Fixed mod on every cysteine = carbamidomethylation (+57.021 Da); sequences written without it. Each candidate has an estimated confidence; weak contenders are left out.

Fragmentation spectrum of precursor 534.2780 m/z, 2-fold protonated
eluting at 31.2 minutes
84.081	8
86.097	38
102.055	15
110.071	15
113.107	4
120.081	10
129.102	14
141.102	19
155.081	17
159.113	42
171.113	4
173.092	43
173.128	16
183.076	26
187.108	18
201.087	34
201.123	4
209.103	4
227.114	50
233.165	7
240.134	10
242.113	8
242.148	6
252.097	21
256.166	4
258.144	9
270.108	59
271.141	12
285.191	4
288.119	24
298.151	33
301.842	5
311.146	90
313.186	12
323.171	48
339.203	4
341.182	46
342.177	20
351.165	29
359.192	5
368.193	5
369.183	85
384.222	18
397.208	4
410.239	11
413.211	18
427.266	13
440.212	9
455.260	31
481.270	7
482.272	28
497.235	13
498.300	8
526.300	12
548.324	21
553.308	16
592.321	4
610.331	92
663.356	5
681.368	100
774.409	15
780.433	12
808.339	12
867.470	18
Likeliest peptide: EASVAGAIAAAH 0.99
PTMs: none | Elemental formula: C45H74N14O16 | Theoretical neutral mass: 1066.5407 Da | Cleavages seen: 8 of 11 | From protein: Fructose-bisphosphate aldolase (SMACR_08213, A0A8S8ZDL3) | Organism: Sordaria macrospora | Precursor neutral mass: 1066.541 Da | Order not fixed by the main ion series: E1-A2, I8-A9, A11-H12
Fragment assignments:
227.114,y2
298.151,y3
482.272,y5
553.308,y6
610.331,y7
681.368,y8
780.433,y9
867.470,y10
201.087,b2
288.119,b3
209.103,y2-H2O
183.076,b2-H2O
270.108,b3-H2O
440.212,b5-H2O
497.235,b6-H2O
102.055,a1
173.092,a2
159.113,internal SV-CO
171.113,internal VA
187.108,internal SV
240.134,internal ASV-H2O
242.148,internal GAI
256.166,internal AIA
258.144,internal ASV
313.186,internal AGAI
86.097,imm L/I
110.071,imm H

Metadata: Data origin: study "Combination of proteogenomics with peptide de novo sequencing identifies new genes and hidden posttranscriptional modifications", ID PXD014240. The material is from Sordaria macrospora. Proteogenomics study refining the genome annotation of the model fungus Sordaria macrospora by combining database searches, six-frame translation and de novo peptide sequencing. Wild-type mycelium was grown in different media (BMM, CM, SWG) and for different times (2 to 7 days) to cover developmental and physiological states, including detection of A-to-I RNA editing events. Conditions of this sample: strain: R19027 (wild type); genotype: wild type; genome: PRJNA391581; material: mycelium; time: 7 days; medium: BMM liquid medium; method: trypsin digestion, pH 8. Proteins were subjected to digestion with trypsin.